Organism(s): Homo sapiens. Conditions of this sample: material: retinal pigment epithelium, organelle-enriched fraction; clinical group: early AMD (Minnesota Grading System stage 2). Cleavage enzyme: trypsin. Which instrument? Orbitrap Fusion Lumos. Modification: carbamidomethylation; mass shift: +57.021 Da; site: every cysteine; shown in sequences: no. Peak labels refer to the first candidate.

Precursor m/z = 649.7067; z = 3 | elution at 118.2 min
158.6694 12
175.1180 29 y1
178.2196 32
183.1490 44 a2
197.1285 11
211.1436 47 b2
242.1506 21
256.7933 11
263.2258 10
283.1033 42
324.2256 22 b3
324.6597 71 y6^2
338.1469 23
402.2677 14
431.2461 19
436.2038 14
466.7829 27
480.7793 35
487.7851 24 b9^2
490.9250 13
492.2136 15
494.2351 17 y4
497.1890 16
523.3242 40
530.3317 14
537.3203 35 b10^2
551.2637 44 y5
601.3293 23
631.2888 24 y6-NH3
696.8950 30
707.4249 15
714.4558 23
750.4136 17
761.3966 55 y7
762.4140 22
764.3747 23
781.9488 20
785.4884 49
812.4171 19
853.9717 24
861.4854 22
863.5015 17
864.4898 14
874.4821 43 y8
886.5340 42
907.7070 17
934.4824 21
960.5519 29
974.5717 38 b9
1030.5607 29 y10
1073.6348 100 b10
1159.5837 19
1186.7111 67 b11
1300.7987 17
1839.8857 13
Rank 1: LPLLLTHEGVLLPGSTMR
Match confidence: firm
Theoretical neutral mass: 1946.1023 Da
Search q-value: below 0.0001
Protein: Lon protease homolog 2, peroxisomal (LONP2, Q86WA8)
Position in protein: 13-30